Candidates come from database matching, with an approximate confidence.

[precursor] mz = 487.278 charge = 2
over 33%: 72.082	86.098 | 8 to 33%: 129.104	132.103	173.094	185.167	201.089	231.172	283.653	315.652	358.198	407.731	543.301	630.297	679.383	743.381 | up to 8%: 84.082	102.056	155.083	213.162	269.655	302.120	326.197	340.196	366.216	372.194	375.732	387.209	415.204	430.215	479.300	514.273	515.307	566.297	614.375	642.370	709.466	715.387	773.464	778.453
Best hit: AEKGPM[Oxidation]IVL
Estimated probability: 98%
Calculated monoisotopic mass: 972.5314 Da
Share of listed intensity explained: 75%
From protein: Cell division control protein 6 homolog (CDC6, Q99741)
Species: Homo sapiens
Observed mass: 972.541 Da
What each peak is: [(72.082, "immonium V"), (86.098, "immonium L/I"), (315.652, "b6++"), (630.297, "b6"), (132.103, "y1"), (743.381, "b7"), (173.094, "a2"), (231.172, "y2"), (201.089, "b2"), (679.383, "b7-CH4SO"), (566.297, "b6-CH4SO"), (415.204, "internal GPM[Oxidation]I"), (372.194, "b7++"), (430.215, "internal KGPM[Oxidation]"), (715.387, "a7"), (102.056, "immonium E"), (302.120, "internal GPM[Oxidation]"), (155.083, "internal GP"), (773.464, "y7"), (213.162, "y2-H2O"), (84.082, "immonium K-NH3"), (709.466, "y7-CH4SO"), (778.453, "b8-CH4SO")]

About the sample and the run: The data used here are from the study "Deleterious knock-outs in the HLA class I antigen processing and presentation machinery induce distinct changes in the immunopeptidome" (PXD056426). Origin (species): Homo sapiens. Recorded for this sample: strain: HAP1; material: cultured cells; extract: HLA class I immunopeptides (W6/32 immunoprecipitation). Which protease was used? None; the peptides were measured undigested. Spectra from Q Exactive HF, fragmentation method HCD.